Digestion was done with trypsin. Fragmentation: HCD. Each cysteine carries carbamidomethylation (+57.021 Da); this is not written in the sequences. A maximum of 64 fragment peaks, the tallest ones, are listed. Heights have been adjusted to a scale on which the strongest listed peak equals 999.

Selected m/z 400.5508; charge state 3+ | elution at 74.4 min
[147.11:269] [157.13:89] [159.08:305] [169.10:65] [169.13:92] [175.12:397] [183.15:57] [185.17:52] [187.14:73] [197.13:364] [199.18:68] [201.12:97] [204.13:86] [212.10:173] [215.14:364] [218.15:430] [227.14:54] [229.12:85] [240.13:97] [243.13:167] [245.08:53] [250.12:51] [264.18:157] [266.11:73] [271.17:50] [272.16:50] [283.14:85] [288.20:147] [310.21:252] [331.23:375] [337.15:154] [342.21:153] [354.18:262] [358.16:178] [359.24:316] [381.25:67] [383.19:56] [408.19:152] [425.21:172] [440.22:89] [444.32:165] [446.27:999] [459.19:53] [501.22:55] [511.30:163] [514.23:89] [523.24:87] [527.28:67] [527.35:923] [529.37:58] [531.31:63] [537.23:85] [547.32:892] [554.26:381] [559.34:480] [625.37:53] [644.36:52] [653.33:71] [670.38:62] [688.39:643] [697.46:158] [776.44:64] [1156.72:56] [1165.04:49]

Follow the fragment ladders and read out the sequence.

The precursor sits at m/z 400.5508 with charge 3+, so the neutral mass is 1198.631 Da.

y series read C-terminus first; origin at water plus a proton (19.018):
y1 175.12: +156.10 = R
y2 288.20: +113.08 = L/I
y3 359.24: +71.04 = A
y4 446.27: +87.03 = S
y5 547.32: +101.05 = T
How far from the last y ion to MH+? 652.32 = an unresolved gap

Here is the b series, read from the N-terminus and starting from a proton (1.007):
b2 212.10: +211.09 = perhaps N + P (order unknown)
b3 283.14: +71.04 = A
b4 354.18: +71.04 = A
b5 425.21: +71.03 = A
b6 554.26: +129.05 = E

Joining the ladders at b 554.26 and y 547.32: 99.07 = V

Putting the steps together: [211.09 Da]AAAEVTSALR. This is not a full sequence. L is written for L/I.

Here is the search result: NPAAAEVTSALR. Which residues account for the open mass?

NP weighs 211.096, for the gap of 211.09.
The whole peptide comes to 1198.631 Da, against 1198.631 measured.

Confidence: very high
Ion assignments: 175.12 is y1, 212.10 is b2, 240.13 is PAA internal, 266.11 is b3-NH3, 271.17 is y2-NH3, 272.16 is SAL internal, 283.14 is b3, 288.20 is y2, 337.15 is b4-NH3, 354.18 is b4, 359.24 is y3, 408.19 is b5-NH3, 425.21 is b5, 440.22 is PAAAE internal, 446.27 is y4, 537.23 is b6-NH3, 547.32 is y5, 554.26 is b6
Likely interfering peptide: LEDLLAK [z=2] - 147.11 is y1, 218.15 is y2, 243.13 is b2, 331.23 is y3, 358.16 is b3, 444.32 is y4, 559.34 is y5, 688.39 is y6